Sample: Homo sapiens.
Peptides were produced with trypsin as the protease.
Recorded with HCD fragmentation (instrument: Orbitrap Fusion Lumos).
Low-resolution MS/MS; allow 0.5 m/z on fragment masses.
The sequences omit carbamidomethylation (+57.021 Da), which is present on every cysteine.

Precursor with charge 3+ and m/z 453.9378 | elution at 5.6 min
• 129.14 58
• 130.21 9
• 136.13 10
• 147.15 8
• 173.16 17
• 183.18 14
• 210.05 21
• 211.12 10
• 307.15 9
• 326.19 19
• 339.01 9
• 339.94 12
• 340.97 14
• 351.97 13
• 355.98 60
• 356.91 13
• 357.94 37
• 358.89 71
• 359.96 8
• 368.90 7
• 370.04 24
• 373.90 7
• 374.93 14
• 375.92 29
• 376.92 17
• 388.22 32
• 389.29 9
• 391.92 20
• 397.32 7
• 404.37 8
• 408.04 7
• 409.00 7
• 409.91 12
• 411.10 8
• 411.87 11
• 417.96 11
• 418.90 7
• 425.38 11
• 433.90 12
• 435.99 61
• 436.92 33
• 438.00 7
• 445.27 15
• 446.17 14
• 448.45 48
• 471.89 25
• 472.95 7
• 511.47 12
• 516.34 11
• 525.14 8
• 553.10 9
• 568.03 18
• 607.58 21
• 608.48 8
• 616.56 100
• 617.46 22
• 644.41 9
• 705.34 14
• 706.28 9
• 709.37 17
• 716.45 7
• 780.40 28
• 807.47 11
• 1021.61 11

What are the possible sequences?
1. KPLDVYKKPSGK [very high]

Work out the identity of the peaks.
616.56 = y11++ | 358.89 = b6++ | 129.14 = y1-H2O+ | 388.22 = y4+ | 607.58 = b11++ or y11-H2O++ | 568.03 = y10++ | 511.47 = y9++ | 1021.61 = y9+ | 807.47 = y7+ | 516.34 = y5+ | 136.13 = immonium Y | 389.29 = y4+ M+1 | 644.41 = y6+ | 404.37 = y7++ | 147.15 = y1+ | 716.45 = b6+

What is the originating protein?
Autotaxin (ENPP2, Q13822), residues 457 to 468.